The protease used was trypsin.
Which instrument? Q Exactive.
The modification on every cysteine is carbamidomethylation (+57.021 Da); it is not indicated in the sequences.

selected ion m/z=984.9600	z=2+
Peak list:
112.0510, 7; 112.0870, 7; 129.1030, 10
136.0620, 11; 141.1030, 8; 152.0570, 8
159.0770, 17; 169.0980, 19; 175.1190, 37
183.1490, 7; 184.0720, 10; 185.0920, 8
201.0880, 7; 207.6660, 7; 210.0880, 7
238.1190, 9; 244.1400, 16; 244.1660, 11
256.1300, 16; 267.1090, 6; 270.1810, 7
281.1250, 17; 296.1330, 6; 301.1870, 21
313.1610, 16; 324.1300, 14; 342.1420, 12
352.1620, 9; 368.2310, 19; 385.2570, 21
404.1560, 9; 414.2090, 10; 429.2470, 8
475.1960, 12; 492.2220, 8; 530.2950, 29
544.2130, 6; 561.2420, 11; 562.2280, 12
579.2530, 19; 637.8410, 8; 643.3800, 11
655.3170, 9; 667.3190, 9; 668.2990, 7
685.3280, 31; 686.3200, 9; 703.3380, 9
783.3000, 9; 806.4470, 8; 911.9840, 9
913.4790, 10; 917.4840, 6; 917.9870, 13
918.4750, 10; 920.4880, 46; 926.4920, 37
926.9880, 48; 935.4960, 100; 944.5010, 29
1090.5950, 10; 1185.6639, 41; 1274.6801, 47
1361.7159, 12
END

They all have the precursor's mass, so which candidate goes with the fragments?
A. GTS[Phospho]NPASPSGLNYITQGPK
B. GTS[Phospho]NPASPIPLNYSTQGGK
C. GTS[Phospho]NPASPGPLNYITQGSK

Final answer: A, GTS[Phospho]NPASPSGLNYITQGPK. Count of matched b and y ions: 12 for A, 4 for B and 4 for C.

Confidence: probable
Ion assignments: 1274.6801 [y12]; 920.4880 [y8]; 530.2950 [y5]; 301.1870 [y3]; 159.0770 [b2]; 256.1300 [PAS internal]; 1361.7159 [y13]; 342.1420 [b4-H3PO4]; 643.3800 [y6]; 244.1660 [y2]; 129.1030 [y1-H2O]; 1090.5950 [y10]; 238.1190 [PAS-H2O internal]; 429.2470 [y4]; 806.4470 [y7]; 637.8410 [y12++]